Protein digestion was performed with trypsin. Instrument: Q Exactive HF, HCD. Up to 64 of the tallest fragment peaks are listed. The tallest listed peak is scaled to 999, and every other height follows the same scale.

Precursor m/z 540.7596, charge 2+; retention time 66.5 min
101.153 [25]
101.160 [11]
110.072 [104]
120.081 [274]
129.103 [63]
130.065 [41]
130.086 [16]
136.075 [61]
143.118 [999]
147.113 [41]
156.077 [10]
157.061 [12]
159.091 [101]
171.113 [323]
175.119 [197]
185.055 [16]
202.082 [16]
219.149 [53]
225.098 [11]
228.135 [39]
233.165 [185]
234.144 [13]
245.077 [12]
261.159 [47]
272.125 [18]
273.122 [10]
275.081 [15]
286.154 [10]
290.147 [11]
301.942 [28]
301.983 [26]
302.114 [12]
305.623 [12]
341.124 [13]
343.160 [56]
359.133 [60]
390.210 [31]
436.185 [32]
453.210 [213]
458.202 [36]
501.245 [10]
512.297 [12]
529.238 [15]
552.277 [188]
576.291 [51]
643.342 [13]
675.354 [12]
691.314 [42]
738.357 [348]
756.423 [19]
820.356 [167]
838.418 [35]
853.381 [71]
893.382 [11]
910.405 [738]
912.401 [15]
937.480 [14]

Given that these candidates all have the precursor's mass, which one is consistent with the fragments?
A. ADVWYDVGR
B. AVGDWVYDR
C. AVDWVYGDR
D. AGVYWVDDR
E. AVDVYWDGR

Answer: B
Tally of matched b and y ions: 1 for A, 11 for B, 4 for C, 4 for D and 3 for E.

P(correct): 99%
Labelled peaks:
Y immonium 136.075
a2+ 143.118
W immonium 159.091
b2+ 171.113
y1+ 175.119
b3+ 228.135
int. VGD 272.125
y2-NH3+ 273.122
int. WV 286.154
y2+ 290.147
int. DW 302.114
b4+ 343.160
int. GDW 359.133
y3-NH3+ 436.185
y3+ 453.210
int. VGDW 458.202
a5+ 501.245
b5+ 529.238
y4+ 552.277
y5+ 738.357
y6+ 853.381
y7-NH3+ 893.382
y7+ 910.405
Another precursor seems to contribute: FIEDWGSAR, 2+, precursor 540.76. Ions: b2+ 261.159, y4+ 390.210, y5+ 576.291, y6+ 691.314, y7+ 820.356